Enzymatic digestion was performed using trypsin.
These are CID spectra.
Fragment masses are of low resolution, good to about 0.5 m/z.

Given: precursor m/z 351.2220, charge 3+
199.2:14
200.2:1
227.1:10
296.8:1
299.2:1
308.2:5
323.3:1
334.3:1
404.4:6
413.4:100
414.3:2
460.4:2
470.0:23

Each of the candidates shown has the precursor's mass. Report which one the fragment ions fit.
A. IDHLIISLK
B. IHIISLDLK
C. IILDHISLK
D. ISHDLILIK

Select C (IILDHISLK).

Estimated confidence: near certain, 99%
What each peak is:
mz,ion
199.2,a2
227.1,b2
404.4,y7-H2O^2+
413.4,y7^2+
470.0,y8^2+